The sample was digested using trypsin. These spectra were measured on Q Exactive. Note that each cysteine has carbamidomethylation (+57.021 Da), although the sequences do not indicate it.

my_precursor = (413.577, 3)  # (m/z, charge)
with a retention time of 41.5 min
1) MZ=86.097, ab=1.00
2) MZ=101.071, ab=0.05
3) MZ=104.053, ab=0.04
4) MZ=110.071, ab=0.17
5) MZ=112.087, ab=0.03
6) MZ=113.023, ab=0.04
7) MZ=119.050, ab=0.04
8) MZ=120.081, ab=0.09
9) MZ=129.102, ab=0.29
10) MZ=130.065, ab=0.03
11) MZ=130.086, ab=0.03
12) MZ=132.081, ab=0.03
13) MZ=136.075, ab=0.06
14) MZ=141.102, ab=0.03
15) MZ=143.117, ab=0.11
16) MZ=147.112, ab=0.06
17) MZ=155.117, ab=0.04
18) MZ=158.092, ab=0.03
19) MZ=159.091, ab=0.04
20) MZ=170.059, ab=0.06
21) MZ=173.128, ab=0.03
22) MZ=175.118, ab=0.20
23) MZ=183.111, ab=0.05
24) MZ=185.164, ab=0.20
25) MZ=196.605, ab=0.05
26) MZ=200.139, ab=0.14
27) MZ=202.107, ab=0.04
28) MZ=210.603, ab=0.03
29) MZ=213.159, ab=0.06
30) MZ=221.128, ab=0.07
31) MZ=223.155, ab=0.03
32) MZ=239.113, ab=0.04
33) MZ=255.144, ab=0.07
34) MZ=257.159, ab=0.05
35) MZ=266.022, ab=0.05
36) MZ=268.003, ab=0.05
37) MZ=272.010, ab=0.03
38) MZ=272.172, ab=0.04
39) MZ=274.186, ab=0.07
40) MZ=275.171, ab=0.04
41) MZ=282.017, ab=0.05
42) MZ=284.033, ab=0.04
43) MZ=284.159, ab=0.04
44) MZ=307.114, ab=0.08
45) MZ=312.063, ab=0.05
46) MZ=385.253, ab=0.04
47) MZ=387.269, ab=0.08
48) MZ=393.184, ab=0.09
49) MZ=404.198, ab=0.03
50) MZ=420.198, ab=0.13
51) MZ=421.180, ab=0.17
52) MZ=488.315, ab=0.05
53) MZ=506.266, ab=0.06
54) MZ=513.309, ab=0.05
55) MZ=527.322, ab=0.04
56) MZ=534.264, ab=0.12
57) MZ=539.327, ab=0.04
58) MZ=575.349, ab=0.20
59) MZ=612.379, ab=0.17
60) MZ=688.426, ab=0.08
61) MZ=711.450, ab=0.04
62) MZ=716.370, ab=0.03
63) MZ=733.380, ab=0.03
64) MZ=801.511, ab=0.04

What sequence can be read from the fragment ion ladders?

Precursor (3+) at m/z 413.577: neutral mass 1237.709 Da.

y series read C-terminus first; origin at water plus a proton (19.018):
y1 175.118: +156.100 = R
y2 274.186: +99.068 = V
y3 387.269: +113.083 = L/I
y4 488.315: +101.046 = T
y5 575.349: +87.034 = S
y6 688.426: +113.077 = L/I
y7 801.511: +113.085 = L/I
From: last y ion; to: whole peptide (MH+); difference: 437.21 = an unassigned stretch

That gives (437.21 Da)LLSTLVR; these steps do not settle the rest. Each L may be isoleucine.

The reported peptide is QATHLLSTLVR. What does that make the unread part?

QATH weighs 437.202, for the gap of 437.21.
Peptide mass: 1237.714 Da (calculated).

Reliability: secure
Fragment annotation:
* 175.118 = y1
* 274.186 = y2
* 387.269 = y3
* 488.315 = y4
* 575.349 = y5
* 688.426 = y6
* 801.511 = y7
* 158.092 = y1-NH3
* 257.159 = y2-NH3
* 420.198 = b4-H2O
* 421.180 = b4-NH3
* 210.603 = b4-H2O++
* 534.264 = b5-NH3
* 101.071 = a1
* 185.164 = int LV-CO
* 213.159 = int LV
* 239.113 = int TH
* 86.097 = immonium L/I
* 110.071 = immonium H
* 112.087 = immonium R-NH3